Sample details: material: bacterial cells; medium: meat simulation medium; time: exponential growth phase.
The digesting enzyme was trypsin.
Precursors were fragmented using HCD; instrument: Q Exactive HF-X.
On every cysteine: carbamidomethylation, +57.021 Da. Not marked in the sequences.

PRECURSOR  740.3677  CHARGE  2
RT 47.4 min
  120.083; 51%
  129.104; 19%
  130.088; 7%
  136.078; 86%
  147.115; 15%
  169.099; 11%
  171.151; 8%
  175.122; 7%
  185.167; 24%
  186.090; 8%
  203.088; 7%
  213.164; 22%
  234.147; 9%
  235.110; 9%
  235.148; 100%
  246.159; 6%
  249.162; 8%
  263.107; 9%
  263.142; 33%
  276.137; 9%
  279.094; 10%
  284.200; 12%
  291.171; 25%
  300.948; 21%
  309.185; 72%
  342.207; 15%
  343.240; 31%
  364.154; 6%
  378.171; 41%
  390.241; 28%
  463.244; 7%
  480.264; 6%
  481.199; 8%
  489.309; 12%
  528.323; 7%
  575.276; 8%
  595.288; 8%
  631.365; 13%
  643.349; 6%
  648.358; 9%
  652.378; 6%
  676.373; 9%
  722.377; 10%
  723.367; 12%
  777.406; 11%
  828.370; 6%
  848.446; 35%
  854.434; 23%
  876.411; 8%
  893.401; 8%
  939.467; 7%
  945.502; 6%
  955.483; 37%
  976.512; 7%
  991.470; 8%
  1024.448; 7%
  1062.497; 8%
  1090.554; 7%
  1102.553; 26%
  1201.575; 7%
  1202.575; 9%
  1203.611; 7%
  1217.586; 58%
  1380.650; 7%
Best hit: VYDFTDSYVVGSK
Probability correct: 0.99
Elemental formula: C68H98N14O23; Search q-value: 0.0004
Explained peaks:
m/z 120.083: F immonium
m/z 129.104: y1-H2O
m/z 130.088: y1-NH3
m/z 136.078: Y immonium
m/z 147.115: y1
m/z 234.147: y2
m/z 235.110: internal DF-CO
m/z 235.148: a2
m/z 263.107: internal DF
m/z 263.142: b2
m/z 291.171: y3
m/z 364.154: internal DFT
m/z 378.171: b3
m/z 390.241: y4
m/z 489.309: y5
m/z 652.378: y6
m/z 722.377: y7-NH3
m/z 854.434: y8
m/z 955.483: y9
m/z 1102.553: y10
m/z 1217.586: y11
m/z 1380.650: y12